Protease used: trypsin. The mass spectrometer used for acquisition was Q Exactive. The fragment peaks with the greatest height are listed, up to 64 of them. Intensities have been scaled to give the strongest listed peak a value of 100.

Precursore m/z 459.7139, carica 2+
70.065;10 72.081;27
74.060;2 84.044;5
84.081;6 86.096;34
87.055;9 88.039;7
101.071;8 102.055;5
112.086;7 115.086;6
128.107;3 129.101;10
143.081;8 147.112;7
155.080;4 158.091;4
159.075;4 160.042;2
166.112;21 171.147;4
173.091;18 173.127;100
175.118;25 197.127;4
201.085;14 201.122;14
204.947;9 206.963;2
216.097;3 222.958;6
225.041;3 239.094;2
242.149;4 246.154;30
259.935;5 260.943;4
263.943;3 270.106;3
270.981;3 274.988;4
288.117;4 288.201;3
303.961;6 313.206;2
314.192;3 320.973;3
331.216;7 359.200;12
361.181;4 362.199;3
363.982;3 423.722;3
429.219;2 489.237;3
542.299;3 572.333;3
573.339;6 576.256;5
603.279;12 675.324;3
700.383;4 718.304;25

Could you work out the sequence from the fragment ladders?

The precursor has m/z 459.7139 and charge 2+, which gives a neutral mass of 917.413 Da.

y series (read from the C-terminus; start 19.018, water plus a proton):
y1 175.118: +156.100 = R
y2 246.154: +71.036 = A
y3 361.181: +115.027 = D
y4 489.237: +128.056 = Q
y5 603.279: +114.042 = N
y6 718.304: +115.025 = D
From the last y ion to the whole peptide (MH+): 200.12 = a gap that fits L/I + S, or T + V (order open)

These singly charged ions give only part of the sequence: (200.12 Da)DNQDAR.

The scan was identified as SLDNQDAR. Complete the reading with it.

SL accounts for the 200.12 gap (calc. 200.116).
Peptide mass: 917.420 Da (calculated).

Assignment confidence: almost certain
Labelled peaks: 173.127 [a(2)]; 86.096 [imm. L/I]; 246.154 [y(2)]; 175.118 [y(1)]; 718.304 [y(6)]; 201.122 [b(2)]; 603.279 [y(5)]; 87.055 [imm. N]; 101.071 [imm. Q]; 88.039 [imm. D]; 112.086 [imm. R-NH3]; 84.044 [imm. Q-NH3]; 361.181 [y(3)]; 158.091 [y(1)-NH3]; 489.237 [y(4)]